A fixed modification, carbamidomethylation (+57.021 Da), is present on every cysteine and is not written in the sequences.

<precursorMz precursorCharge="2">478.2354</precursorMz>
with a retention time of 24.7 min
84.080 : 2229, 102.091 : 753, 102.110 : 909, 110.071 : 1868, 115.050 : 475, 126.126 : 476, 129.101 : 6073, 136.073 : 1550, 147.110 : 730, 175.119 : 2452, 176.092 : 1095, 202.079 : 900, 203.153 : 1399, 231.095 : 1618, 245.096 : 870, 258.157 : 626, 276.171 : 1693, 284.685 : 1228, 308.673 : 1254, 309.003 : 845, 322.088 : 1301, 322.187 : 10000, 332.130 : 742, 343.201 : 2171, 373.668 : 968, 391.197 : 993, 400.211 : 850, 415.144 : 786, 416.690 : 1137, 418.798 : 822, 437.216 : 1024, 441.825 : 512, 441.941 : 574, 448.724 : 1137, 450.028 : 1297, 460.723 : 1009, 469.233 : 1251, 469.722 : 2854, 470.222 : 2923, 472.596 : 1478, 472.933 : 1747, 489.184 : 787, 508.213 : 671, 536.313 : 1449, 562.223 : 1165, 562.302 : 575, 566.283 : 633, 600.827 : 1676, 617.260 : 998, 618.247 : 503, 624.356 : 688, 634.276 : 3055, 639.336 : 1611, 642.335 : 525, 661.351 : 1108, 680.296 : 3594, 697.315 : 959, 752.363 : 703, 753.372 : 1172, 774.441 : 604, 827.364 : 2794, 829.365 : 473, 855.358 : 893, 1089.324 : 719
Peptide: KFDQDFR
Conf.: 0.99
Also possible: none found
Theoretical neutral mass: 954.4559 Da
Precursor mass error: +0.3 ppm
Share of listed intensity explained: 40%
Precursor neutral mass: 954.456 Da
Explained peaks: y1 175.12; y2 322.19; y3 437.22; y5 680.30; y6 827.36; b2 276.17; b3 391.20; b5 634.28; b2-H2O 258.16; b5-NH3 617.26; prec-H2O 2+ 469.23; prec-NH3 2+ 469.72; imm(K-NH3) 84.08; prec-NH3 2+ isotope 470.22

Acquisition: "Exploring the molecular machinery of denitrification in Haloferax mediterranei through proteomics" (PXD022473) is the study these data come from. The biological material was derived from Haloferax mediterranei ATCC 33500. Recorded for this sample: strain: R-4 (ATCC 33500); material: membrane fraction (detergent micelles); genotype: wild type; treatment: anaerobic with 50 mM nitrate (denitrifying); time: 6 days anaerobic incubation; medium: 20% salt water with 0.5% yeast extract; extract: Triton X-100 solubilised membrane proteins; method: reversed-phase peptide LC, positive ESI QTOF, Auto MS/MS. Digestion was done with trypsin. Fragmentation was done with CID.